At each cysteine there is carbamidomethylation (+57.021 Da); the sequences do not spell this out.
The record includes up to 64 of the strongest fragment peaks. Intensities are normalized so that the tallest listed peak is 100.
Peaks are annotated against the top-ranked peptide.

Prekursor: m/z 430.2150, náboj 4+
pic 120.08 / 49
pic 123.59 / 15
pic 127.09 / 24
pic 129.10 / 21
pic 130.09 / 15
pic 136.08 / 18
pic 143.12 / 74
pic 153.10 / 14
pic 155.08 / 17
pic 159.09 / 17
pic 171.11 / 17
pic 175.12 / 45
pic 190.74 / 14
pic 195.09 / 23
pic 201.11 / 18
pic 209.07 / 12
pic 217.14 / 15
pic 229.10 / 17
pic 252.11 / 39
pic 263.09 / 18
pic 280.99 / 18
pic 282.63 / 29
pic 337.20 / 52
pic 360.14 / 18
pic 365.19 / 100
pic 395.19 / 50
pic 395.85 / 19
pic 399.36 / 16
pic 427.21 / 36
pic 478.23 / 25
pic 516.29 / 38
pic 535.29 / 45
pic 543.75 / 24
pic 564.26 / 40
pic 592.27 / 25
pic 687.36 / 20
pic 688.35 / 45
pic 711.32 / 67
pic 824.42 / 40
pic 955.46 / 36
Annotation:
y1 +R	175.12
y3 +HD	427.21
y4 +H	564.26
y4++	282.63
y5 +F	711.32
y6 +I	824.42
y7 +M	955.46
y7++	478.23
y8++ +M	543.75
y9++ +P	592.27
y9+++	395.19
b2 +HG	195.09
b3 +G	252.11
b4 +I	365.19
b6 +LG	535.29
a4	337.20
internal-GP-CO	127.09
internal-GI-CO	143.12
internal-GP	155.08
internal-GI	171.11
internal-PM-CO	201.11
internal-PM	229.10
internal-MM	263.09
immonium F	120.08
Leading candidate: HGGILGPMMIFHHDR
Reliability: near certain, 99%
Share of listed intensity explained: 74%
Protein: Dimethylglycine dehydrogenase, mitochondrial (CELE_Y37E3.17, A0A486WWC6)
Position in protein: 549-563
Taxon: Caenorhabditis elegans

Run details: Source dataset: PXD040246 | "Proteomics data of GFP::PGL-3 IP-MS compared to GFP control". The sample material stems from Caenorhabditis elegans. Experimental condition: material: embryos; treatment: heat stress (26 °C); extract: GFP-Trap immunoprecipitation. The protein sample was treated with trypsin for digestion. Peptides were fragmented with HCD and the spectra were recorded on Orbitrap Exploris 480.